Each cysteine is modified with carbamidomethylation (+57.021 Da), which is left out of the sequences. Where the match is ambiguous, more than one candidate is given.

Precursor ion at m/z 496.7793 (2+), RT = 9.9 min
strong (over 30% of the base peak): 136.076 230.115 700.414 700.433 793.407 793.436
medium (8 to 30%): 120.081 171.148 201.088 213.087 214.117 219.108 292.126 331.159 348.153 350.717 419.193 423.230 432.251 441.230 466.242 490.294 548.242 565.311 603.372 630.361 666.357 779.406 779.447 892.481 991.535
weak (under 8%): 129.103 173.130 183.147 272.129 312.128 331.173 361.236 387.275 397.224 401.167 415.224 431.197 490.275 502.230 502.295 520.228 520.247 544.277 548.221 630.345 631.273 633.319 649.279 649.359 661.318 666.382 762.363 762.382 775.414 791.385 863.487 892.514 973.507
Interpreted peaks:
136.076  imm Y
214.117  b(2)
466.242  y(4)
565.311  y(5)
666.357  y(6)
779.447  y(7)
Possible sequences:
  VNLTVGAYR: 0.99
PTMs: none
Theoretical neutral mass: 991.5451 Da
Error: -1.0 ppm
Share of listed intensity explained: 16%
Bonds covered: 4 of 8
Residues whose order the peaks leave open: V1-N2, G6-R9

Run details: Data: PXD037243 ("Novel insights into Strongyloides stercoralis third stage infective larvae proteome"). Sample species: Strongyloides stercoralis. 10,000 iL3 lysed in RapiGest/TEAB with sonication; reduced (TCEP), alkylated (iodoacetamide), trypsin-digested, C18 cleanup. Micro-LC (Halo C18) and nano-LC (PepMap C18) with TripleTOF 5600+ DDA; searched with ProteinPilot/Mascot against S. stercoralis UniProt. The sample: material: infective third-stage larvae (iL3); time: 3 days agar plate culture; extract: RapiGest SF in TEAB lysate, tryptic digest. Cleavage enzyme: trypsin. Instrument | TripleTOF 5600.